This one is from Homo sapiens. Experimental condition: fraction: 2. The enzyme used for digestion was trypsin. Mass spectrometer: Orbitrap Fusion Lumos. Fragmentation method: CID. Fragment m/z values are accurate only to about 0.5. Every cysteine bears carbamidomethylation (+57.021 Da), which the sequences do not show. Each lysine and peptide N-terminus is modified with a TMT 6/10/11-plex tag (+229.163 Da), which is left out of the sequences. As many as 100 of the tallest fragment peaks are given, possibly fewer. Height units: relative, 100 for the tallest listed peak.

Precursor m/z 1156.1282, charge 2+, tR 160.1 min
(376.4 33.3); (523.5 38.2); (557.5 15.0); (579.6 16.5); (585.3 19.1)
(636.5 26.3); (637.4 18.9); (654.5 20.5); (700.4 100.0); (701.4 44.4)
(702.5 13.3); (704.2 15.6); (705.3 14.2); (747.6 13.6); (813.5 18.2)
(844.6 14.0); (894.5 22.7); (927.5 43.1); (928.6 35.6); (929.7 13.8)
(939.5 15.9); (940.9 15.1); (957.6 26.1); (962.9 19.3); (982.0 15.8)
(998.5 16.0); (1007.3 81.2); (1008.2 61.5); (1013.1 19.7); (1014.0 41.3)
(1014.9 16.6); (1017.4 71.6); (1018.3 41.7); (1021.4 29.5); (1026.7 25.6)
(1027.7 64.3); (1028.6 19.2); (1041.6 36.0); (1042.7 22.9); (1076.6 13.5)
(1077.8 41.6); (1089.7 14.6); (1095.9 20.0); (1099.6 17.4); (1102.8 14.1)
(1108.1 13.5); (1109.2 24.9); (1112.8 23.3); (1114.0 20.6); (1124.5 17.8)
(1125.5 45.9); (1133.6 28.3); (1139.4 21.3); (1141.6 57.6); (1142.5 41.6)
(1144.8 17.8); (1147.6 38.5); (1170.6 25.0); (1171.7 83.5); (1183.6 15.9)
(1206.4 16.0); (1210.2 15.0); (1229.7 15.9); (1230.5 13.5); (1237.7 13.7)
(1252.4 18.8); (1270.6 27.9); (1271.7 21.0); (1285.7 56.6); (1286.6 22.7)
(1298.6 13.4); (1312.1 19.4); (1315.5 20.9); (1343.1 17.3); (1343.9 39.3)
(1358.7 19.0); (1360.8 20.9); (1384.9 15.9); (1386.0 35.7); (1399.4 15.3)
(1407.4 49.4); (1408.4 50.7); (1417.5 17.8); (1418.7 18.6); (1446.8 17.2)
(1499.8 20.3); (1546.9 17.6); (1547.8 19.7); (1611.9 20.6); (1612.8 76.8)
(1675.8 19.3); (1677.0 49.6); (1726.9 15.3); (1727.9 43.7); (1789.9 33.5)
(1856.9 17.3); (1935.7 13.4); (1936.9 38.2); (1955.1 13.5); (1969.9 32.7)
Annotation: 376.4 y1; 523.5 y2; 557.5 a3; 585.3 b3; 636.5 y3; 700.4 b4; 701.4 b4 isotope; 813.5 b5; 894.5 y5; 927.5 b6; 1026.7 b7; 1041.6 y6; 1042.7 y6 isotope; 1124.5 b8-NH3; 1141.6 b8; 1142.5 b8 isotope; 1147.6 precursor-H2O 2+; 1170.6 y7; 1270.6 b9; 1271.7 b9 isotope; 1285.7 y8; 1286.6 y8 isotope; 1546.9 b11; 1547.8 b11 isotope; 1611.9 y11; 1675.8 b12; 1726.9 y12
Call: ILEDLNVDEFEEIFK 0.99
Modified residues: only the fixed ones; Theoretical neutral mass: 2310.2401 Da; Error: +0.8 ppm; Source protein: Formin-like protein 2 (FMNL2, Q96PY5); Observed mass: 2310.242 Da; Residues the ladder does not order: I1-E3